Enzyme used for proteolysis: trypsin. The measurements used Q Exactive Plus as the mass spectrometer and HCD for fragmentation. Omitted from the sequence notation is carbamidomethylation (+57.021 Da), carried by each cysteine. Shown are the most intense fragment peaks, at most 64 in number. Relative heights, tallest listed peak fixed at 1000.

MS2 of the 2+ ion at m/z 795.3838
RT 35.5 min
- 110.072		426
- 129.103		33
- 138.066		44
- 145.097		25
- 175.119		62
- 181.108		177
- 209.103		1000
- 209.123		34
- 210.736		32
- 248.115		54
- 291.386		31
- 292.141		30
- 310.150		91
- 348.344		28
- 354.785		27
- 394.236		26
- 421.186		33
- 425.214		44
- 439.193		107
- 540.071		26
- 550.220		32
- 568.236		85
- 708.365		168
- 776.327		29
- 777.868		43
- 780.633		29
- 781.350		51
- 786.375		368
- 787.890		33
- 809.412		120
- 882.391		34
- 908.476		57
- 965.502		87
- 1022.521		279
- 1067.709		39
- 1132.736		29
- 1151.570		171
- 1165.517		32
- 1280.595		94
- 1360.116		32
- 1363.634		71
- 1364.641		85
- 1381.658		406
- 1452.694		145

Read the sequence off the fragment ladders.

Precursor at m/z 795.3838 and 2+, hence neutral mass 1588.753 Da.

The y ions, taken from the C-terminus, build up from water plus a proton (19.018):
y1 175.119: +156.101 = R
y3 425.214: +250.095 = a gap (could be S + Y, in either order)
y? 708.365: +283.151 = a gap (could be P + W, in either order)
y? 809.412: +101.047 = T
y? 908.476: +99.064 = V
y? 965.502: +57.026 = G
y? 1022.521: +57.019 = G
y? 1151.570: +129.049 = E
y? 1280.595: +129.025 = E
y? 1381.658: +101.063 = T
y? 1452.694: +71.036 = A
From the last y ion up to MH+: 137.07 = H

b ladder, read from the N-terminal end, beginning with a proton (1.007):
b2 209.103: +208.096 = a gap (could be A + H, in either order)
b3 310.150: +101.047 = T
b4 439.193: +129.043 = E
b5 568.236: +129.043 = E
b? 781.350: +213.114 = a gap (could be G + R, or N + V, in either order)
b? 882.391: +101.041 = T

The steps fix HATEEGGVT{283.151}{250.095}R, where a mass stands for residues that they leave open.

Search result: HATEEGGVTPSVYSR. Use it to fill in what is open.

283.151 = PSV (calculated 283.153)
250.095 = YS (calculated 250.095)
Total: 1588.748 Da calculated, 1588.753 Da from the precursor.

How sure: very high, 99%
Annotated peaks: imm. H at 110.07; y_1 at 175.12; a_2 at 181.11; b_2 at 209.10; b_3-H2O at 292.14; b_3 at 310.15; b_4-H2O at 421.19; y_3 at 425.21; b_4 at 439.19; b_5-H2O at 550.22; b_5 at 568.24; y_6 at 708.37; b_8 at 781.35; prec-H2O^2 at 786.38; y_7 at 809.41; b_9 at 882.39; y_8 at 908.48; y_9 at 965.50; y_10 at 1022.52; y_11 at 1151.57; y_12 at 1280.60; y_13-H2O at 1363.63; y_13-NH3 at 1364.64; y_13 at 1381.66; y_14 at 1452.69